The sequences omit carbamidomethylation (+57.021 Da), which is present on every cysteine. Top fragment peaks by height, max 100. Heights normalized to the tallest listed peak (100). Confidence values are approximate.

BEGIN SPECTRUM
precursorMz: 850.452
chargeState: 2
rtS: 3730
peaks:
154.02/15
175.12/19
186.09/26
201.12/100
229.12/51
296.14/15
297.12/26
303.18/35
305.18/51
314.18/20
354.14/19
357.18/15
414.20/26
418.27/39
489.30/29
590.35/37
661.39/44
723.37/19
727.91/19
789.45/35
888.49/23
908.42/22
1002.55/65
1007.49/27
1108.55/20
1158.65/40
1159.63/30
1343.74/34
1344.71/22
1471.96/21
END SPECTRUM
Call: DLQGQGVNVQATAIGTK
ID confidence: high, 99%
Mods: none | Elemental formula: C71H122N22O26 | Explained intensity: 63% | Cleavages seen: 11 of 16 | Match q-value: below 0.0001 | Source protein: ATP synthase gamma chain (atpG, Q1LHK9) | Taxon: Cupriavidus metallidurans | Residues the ladder does not order: D1-L2, G6-V7, N8-V9, G15-K17
Interpreted peaks: {"y3": 305.18, "y4": 418.27, "y5": 489.30, "y6": 590.35, "y7": 661.39, "y8": 789.45, "y10": 1002.55, "y12": 1158.65, "y14": 1343.74, "b2": 229.12, "b3": 357.18, "b4": 414.20, "a2": 201.12, "internal QG": 186.09}

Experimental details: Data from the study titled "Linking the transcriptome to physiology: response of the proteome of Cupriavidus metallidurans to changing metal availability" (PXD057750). This one is from Cupriavidus metallidurans CH34. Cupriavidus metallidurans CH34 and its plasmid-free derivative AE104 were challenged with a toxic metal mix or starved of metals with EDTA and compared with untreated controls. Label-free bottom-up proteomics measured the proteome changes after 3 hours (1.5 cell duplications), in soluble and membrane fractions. The sample: medium: Tris-buffered mineral salt medium with sodium gluconate. Proteolysis was carried out with trypsin. Spectra were acquired by HCD fragmentation; the instrument was Orbitrap Exploris 480.